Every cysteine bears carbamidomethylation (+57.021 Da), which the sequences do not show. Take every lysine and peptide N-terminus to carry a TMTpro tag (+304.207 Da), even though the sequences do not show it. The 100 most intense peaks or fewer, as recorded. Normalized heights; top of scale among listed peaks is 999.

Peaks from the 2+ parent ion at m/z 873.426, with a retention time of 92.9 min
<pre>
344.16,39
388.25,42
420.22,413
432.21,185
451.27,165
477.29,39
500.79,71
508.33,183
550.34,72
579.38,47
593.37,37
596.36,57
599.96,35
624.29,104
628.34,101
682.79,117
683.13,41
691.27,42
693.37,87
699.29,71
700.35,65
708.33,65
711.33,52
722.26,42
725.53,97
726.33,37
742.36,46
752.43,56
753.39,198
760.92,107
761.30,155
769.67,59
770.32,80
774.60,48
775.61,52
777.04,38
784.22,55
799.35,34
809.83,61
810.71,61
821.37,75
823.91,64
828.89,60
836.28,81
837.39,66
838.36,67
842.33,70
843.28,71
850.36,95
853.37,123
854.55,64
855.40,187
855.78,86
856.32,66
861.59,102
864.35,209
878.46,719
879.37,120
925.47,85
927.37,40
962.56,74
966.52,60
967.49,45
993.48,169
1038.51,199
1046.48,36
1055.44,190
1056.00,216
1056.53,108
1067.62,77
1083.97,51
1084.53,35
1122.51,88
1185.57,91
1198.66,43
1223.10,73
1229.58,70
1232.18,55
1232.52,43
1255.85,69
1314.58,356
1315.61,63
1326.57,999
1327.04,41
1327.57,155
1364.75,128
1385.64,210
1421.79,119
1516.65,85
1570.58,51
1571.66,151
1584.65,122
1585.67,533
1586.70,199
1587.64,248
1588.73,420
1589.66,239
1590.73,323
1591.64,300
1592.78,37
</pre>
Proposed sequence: DGFEDGLFEAWR
Probability correct: 99%
Elemental formula: C74[13C]7H113N17[15N]2O24; Theoretical neutral mass: 1744.8381 Da; Bond coverage: 11 of 11; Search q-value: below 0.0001; Protein's organism: Streptomyces formicae
Peaks accounted for: y2-17 (344.16), b1 (420.22), y3 (432.21), b2 (477.29), a3 (596.36), b3 (624.29), y5-17 (691.27), y5 (708.33), b4 (753.39), y6 (821.37), b5-18 (850.36), prec-18^2 (864.35), y7 (878.46), y7+i (879.37), b6 (925.47), y8 (993.48), b7 (1038.51), y9 (1122.51), b8 (1185.57), b9 (1314.58), b9+i (1315.61), y11 (1326.57), b10 (1385.64), b11 (1571.66)

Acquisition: The biological source of the sample is Streptomyces formicae. Experimental condition: material: whole-cell biomass; medium: SFM agar; time: 5 days growth. The protein sample was treated with trypsin for digestion. For these measurements the instrument was Orbitrap Eclipse and fragmentation was done by CID. Low-resolution MS/MS; allow 0.5 m/z on fragment masses.